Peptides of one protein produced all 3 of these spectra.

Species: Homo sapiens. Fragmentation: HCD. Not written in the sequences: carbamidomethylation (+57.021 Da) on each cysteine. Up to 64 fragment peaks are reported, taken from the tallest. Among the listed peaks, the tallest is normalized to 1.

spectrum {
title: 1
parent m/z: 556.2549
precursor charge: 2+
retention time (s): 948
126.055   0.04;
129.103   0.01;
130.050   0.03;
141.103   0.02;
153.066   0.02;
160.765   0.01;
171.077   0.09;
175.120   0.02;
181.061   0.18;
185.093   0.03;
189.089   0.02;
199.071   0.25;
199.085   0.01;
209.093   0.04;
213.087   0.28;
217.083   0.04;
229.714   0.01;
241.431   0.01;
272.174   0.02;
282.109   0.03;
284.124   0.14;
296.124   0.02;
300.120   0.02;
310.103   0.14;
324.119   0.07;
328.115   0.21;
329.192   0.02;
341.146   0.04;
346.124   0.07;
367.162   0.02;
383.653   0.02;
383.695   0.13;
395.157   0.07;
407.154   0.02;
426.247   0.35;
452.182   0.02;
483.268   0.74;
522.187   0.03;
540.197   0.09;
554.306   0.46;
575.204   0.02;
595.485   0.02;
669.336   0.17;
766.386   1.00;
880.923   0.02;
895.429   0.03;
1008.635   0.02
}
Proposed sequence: ESEPDAGPGPR
Assignment confidence: 0.99
Alternatives: none close
Fragment ions: 766.386 -> y8, 483.268 -> y5, 554.306 -> y6, 426.247 -> y4, 213.087 -> internal PD, 199.071 -> b2-H2O, 328.115 -> b3-H2O, 669.336 -> y7, 284.124 -> internal PDA, 383.695 -> y8^2+, 540.197 -> b5-H2O, 346.124 -> b3, 341.146 -> internal PDAG, 217.083 -> b2, 895.429 -> y9, 185.093 -> internal PD-CO, 189.089 -> a2, 329.192 -> y3, 175.120 -> y1, 272.174 -> y2

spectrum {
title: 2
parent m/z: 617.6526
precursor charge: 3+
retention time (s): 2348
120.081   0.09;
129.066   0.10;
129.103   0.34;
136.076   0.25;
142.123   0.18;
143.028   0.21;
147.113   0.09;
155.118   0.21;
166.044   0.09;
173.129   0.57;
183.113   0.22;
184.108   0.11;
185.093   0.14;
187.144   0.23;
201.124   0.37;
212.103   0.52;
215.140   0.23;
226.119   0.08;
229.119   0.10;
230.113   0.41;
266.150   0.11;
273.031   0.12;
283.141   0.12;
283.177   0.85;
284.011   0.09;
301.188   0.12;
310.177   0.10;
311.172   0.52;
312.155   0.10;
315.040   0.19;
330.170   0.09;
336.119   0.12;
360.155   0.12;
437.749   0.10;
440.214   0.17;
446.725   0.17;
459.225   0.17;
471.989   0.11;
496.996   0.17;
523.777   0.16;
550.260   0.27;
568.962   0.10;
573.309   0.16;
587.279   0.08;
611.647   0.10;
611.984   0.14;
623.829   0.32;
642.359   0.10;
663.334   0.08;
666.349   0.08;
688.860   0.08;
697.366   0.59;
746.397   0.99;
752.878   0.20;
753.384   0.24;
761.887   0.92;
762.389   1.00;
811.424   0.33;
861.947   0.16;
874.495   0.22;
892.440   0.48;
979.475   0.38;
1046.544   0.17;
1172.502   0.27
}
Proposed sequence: GATVEFTVGDKPVNNFR
Assignment confidence: 0.99
Alternatives: none close
Fragment ions: 762.389 -> y13^2+ 13C, 746.397 -> y6, 761.887 -> y13^2+, 697.366 -> y12^2+, 173.129 -> internal TV-CO, 212.103 -> b3-H2O, 311.172 -> b4-H2O, 230.113 -> b3, 201.124 -> internal TV, 811.424 -> y14^2+, 623.829 -> y11^2+, 753.384 -> y13-NH3^2+, 874.495 -> y7, 183.113 -> internal TV-H2O, 752.878 -> y13-H2O^2+, 1046.544 -> y9, 440.214 -> b5-H2O, 861.947 -> y15^2+, 573.309 -> y10^2+, 523.777 -> y9^2+, 611.984 -> precursor-NH3^3+, 229.119 -> internal VE, 437.749 -> y7^2+, 611.647 -> precursor-H2O^3+, 312.155 -> internal TVE-H2O, 129.066 -> b2, 120.081 -> immonium F, 330.170 -> internal TVE, 587.279 -> b6-H2O, 688.860 -> y12-NH3^2+

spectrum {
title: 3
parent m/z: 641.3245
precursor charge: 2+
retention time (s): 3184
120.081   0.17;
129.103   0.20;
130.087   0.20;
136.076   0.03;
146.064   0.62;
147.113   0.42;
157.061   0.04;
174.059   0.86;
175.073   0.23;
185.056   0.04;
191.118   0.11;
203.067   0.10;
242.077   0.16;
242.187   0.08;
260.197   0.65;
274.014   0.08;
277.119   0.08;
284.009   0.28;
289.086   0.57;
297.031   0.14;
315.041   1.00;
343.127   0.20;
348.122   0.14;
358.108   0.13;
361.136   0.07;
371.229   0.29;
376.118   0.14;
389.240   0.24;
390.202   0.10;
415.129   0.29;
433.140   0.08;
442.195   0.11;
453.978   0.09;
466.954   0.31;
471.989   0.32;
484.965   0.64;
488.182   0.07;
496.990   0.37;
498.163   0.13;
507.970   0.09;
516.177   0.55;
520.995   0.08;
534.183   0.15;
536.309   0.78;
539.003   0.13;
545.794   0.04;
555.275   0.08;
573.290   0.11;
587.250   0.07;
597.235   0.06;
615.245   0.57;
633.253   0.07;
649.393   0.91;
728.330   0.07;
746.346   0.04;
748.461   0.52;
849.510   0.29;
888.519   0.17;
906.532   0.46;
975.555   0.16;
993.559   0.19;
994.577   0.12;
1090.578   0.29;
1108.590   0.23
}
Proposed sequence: (ac)-MDSGTVLFEIK
Assignment confidence: 0.99
Alternatives: none close
Fragment ions: 649.393 -> y5, 174.059 -> b1, 536.309 -> y4, 260.197 -> y2, 146.064 -> a1, 289.086 -> b2, 615.245 -> b6-H2O, 516.177 -> b5-H2O, 748.461 -> y6, 906.532 -> y8, 147.113 -> y1, 849.510 -> y7, 1090.578 -> y10-H2O, 415.129 -> b4-H2O, 371.229 -> y3-H2O, 389.240 -> y3, 1108.590 -> y10, 175.073 -> internal DS-CO, 129.103 -> y1-H2O, 130.087 -> y1-NH3, 993.559 -> y9, 888.519 -> y8-H2O, 120.081 -> immonium F, 975.555 -> y9-H2O, 534.183 -> b5, 348.122 -> a3, 376.118 -> b3, 358.108 -> b3-H2O, 390.202 -> internal LFE, 203.067 -> internal DS, 433.140 -> b4, 277.119 -> internal FE, 242.187 -> y2-H2O, 361.136 -> internal DSGT, 728.330 -> b7-H2O, 633.253 -> b6, 545.794 -> y10-H2O^2+, 746.346 -> b7, 185.056 -> internal DS-H2O

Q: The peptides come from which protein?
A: Protein unc-119 homolog A (UNC119, Q13432).

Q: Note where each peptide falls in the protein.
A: ESEPDAGPGPR (40-50), MDSGTVLFEIK (96-106), GATVEFTVGDKPVNNFR (144-160).

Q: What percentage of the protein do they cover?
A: 16% of the protein: 39 of 240 residues.